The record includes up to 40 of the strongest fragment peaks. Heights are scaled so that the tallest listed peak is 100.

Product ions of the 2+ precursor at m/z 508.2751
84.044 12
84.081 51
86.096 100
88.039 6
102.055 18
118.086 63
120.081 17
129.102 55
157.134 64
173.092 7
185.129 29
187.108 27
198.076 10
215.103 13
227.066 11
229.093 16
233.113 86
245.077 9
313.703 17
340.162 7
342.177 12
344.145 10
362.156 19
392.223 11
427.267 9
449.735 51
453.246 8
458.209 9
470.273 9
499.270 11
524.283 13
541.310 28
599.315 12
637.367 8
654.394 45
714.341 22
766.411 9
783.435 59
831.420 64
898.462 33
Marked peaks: 86.096 (imm L/I); 233.113 (y(2)); 157.134 (a(2)); 831.420 (y(7)); 118.086 (y(1)); 783.435 (b(7)); 449.735 (b(8)++); 84.081 (imm K-NH3); 654.394 (b(6)); 898.462 (b(8)); 185.129 (b(2)); 541.310 (b(5)); 362.156 (y(3)); 102.055 (imm E); 229.093 (int(NN)); 215.103 (y(2)-H2O); 524.283 (b(5)-NH3); 84.044 (imm E-H2O); 342.177 (int(NNI)); 499.270 (precursor-H2O++); 227.066 (int(ED-H2O)); 392.223 (b(7)++); 344.145 (y(3)-H2O); 470.273 (int(LKNN)); 766.411 (b(7)-NH3); 245.077 (int(ED)); 427.267 (b(4)); 637.367 (b(6)-NH3); 88.039 (imm D)
Likeliest peptide: ALKNNIEDV
Match confidence: 99%
Modified residues: none
Elemental formula: C43H74N12O16
From protein: Cyclin-G-associated kinase (GAK, O14976)
Position in protein: 430-438
Measured neutral mass: 1014.536 Da

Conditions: The sample originates from Homo sapiens. Sample details: run type: fraction series; strain: SK-N-MC expressing HLA-A*02:01; material: cells; health: Ewing sarcoma; treatment: interferon gamma; dose: 100 IU/mL; time: 24 h; extract: HLA class I peptides (bb7.2 immunoprecipitation); fraction: 4. No digest: the peptides were measured without adding a protease. The mass spectrometer used was Orbitrap Fusion, with HCD as the fragmentation method.